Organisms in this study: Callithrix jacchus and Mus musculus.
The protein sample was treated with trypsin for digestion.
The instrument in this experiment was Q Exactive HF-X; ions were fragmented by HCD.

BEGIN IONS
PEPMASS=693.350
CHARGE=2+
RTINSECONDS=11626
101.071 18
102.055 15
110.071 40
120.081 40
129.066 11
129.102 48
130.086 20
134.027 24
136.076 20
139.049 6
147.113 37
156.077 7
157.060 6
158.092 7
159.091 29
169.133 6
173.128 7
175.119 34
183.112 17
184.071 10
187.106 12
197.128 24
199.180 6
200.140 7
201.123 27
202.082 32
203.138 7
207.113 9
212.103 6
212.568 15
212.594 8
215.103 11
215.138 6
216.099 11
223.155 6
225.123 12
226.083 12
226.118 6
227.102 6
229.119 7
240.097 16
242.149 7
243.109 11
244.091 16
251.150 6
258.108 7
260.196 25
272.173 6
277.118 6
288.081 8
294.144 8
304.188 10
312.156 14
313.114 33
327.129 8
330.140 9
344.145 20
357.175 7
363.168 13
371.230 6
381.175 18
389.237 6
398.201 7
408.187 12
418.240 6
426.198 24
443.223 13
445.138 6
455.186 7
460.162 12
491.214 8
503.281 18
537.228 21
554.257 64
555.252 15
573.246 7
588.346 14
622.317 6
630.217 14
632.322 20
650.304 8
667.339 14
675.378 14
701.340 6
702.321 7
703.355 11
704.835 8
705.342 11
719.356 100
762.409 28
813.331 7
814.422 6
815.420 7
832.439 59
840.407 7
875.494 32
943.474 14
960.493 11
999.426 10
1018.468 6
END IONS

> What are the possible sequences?
1) [-17.0265]-QLSNQLSENELK (0.99)

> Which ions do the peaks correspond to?
y1 = 147.11 | y2 = 260.20 | y3 = 389.24 | y4 = 503.28 | y5 = 632.32 | y6 = 719.36 | y7 = 832.44 | y8 = 960.49 | b2 = 225.12 | b3 = 312.16 | b4 = 426.20 | b5 = 554.26 | b6 = 667.34 | y1-H2O = 129.10 | y1-NH3 = 130.09 | y3-H2O = 371.23 | y6-H2O = 701.34 | y6-NH3 = 702.32 | y7-H2O = 814.42 | y7-NH3 = 815.42 | y8-NH3 = 943.47 | b2-H2O = 207.11 | b3-H2O = 294.14 | b4-H2O = 408.19 | b5-NH3 = 537.23 | a2 = 197.13 | a4 = 398.20 | int. SNQ = 330.14 | int. NEL = 357.18 | int. LSNQ = 443.22 | int. SENE = 460.16 | Imm-Q = 101.07 | Imm-E = 102.06

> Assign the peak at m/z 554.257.
At m/z 554.257 the ion is b5, which denotes the first 5 residues (QLSNQ), charge 1+.

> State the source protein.
CD59 glycoprotein (CD59, F6SUS4, Callithrix jacchus), residues 74 to 85.

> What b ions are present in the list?
b2, b3, b4, b5 and b6.